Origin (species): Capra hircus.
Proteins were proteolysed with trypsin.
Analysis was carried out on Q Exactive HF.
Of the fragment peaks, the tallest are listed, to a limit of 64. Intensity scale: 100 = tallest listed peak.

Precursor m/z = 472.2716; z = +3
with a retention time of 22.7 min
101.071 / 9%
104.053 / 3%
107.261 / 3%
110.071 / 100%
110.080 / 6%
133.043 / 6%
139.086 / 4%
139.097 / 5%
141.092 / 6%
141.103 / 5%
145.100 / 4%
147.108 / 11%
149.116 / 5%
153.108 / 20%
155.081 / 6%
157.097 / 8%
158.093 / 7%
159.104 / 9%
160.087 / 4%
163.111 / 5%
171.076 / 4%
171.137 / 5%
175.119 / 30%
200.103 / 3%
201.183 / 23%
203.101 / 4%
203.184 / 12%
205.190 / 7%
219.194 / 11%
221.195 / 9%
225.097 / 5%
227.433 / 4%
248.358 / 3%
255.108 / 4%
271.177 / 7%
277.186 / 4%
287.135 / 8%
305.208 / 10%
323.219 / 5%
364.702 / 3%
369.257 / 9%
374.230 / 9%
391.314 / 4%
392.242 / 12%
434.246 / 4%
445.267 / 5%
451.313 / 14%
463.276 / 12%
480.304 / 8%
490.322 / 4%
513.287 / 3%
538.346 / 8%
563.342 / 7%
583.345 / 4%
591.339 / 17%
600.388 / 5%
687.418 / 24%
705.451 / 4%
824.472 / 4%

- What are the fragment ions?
  101.071	imm. Q
110.071	imm. H
158.093	y1-17
175.119	y1
200.103	int. AQ
225.097	int. HS
271.177	y2-17
287.135	int. SQA
364.702	b4(2+)
392.242	b1
445.267	b2-18
463.276	b2
563.342	a3
583.345	y5-17
591.339	b3
600.388	y5
687.418	y6
824.472	y7

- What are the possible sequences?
    [+304.2054]-SAQHSQALLR (prob. 0.99)

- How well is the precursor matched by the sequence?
  Using the theoretical m/z of 472.2738, one obtains an error of -4.6 ppm.

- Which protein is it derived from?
  Kelch-like protein 22 (A0A8C2Y093), residues 74 to 83; number of other genes with the same peptide: 2.